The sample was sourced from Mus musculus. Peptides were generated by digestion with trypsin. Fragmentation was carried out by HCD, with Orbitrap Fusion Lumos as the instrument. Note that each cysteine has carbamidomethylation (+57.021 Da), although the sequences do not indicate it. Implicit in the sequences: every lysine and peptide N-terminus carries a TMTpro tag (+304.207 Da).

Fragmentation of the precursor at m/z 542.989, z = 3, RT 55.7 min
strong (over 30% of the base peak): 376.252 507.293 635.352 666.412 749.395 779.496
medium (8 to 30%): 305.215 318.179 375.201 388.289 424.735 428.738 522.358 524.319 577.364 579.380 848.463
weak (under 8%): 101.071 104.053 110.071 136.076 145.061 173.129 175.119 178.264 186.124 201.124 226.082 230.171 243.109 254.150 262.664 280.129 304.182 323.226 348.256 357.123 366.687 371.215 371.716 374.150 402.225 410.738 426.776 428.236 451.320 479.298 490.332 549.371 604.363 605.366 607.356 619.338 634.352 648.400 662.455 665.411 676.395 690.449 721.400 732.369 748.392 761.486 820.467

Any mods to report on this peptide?
No modification to report.

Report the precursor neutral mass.
Neutral mass = 3 × (m/z − 1.00728) = 1625.945 Da.

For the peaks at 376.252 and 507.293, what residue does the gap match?
The step is 131.041; methionine (M) has residue mass 131.040 and matches it.

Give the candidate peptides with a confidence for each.
AMQNVLSGKA
P(correct): 0.99
Not ruled out: n/a

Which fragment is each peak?
  522.358 y2
  579.380 y3
  666.412 y4
  779.496 y5
  376.252 b1
  507.293 b2
  635.352 b3
  749.395 b4
  848.463 b5
  648.400 y4-H2O
  761.486 y5-H2O
  732.369 b4-NH3
  348.256 a1
  479.298 a2
  607.356 a3
  721.400 a4
  820.467 a5
  145.061 int(SG)
  173.129 int(LS-CO)
  201.124 int(LS)
  243.109 int(QN)
  374.150 int(MQN)
  490.332 int(GK)
  577.364 int(SGK)
  690.449 int(LSGK)
  101.071 imm Q
  104.053 imm M
  305.215 cleaved tag

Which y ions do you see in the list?
y2, y3, y4 and y5.

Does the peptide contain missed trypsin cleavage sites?
After K9; 1 in total.

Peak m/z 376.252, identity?
The ion observed at m/z 376.252 is b1. It represents the first residue (A), charge 1+.